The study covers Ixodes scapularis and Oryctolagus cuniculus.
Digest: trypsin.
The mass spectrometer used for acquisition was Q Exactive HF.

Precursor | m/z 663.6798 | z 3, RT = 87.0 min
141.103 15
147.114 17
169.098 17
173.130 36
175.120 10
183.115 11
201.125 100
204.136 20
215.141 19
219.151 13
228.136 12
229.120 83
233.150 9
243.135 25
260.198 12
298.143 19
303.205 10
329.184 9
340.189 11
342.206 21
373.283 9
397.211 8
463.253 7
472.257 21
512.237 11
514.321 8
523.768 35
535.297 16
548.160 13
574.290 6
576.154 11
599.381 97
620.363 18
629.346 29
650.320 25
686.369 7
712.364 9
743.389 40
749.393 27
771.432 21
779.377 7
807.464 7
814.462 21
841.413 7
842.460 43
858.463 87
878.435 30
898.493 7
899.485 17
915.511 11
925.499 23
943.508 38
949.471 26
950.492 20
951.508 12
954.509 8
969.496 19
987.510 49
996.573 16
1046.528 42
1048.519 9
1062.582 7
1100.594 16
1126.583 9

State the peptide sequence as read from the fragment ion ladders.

The uncharged mass of the precursor at m/z 663.6798 (3+) is 1988.018 Da.

The y series goes from the C-terminus, and its starting value is water plus a proton (19.018):
y1 147.114: +128.096 = K
y2 204.136: +57.022 = G
y3 303.205: +99.069 = V
y5 535.297: +232.092 = a gap consistent with M + T
y6 650.320: +115.023 = D
y7 749.393: +99.073 = V
y8 878.435: +129.042 = E
y9 949.471: +71.036 = A
y10 1046.528: +97.057 = P
What is left from the last y ion to MH+: 942.50 = residues not identified by this step

We read the b series from the N-terminus, starting from a proton (1.007):
b? 514.321: +513.314 = residues not identified by this step
b? 629.346: +115.025 = perhaps D
b? 686.369: +57.023 = G
b? 743.389: +57.020 = G
b? 842.460: +99.071 = V
b? 943.508: +101.048 = T

So far the sequence reads {513.314}{115.025}GGVTPAEVD{232.092}VGK, with masses in place of the unread parts.

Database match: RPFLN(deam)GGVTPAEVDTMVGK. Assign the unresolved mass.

513.314 = RPFL (calculated 513.306)
115.025 = N(deam) (calculated 115.027)
232.092 = TM (calculated 232.088)
Peptide mass: 1988.004 Da (calculated).

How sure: secure
Marked peaks: y_1 at 147.114, y_2 at 204.136, y_3 at 303.205, y_5 at 535.297, y_6 at 650.320, y_7 at 749.393, y_8 at 878.435, y_9 at 949.471, y_10 at 1046.528, y_10^2 at 523.768, y_11^2 at 574.290, b_4 at 514.321, b_5 at 629.346, b_6 at 686.369, b_7 at 743.389, b_8 at 842.460, b_9 at 943.508, b_9^2 at 472.257, b_9-H2O at 925.499, b_9-H2O^2 at 463.253, a_8 at 814.462, a_9 at 915.511, PAE internal at 298.143, PAEV internal at 397.211, PAEVD internal at 512.237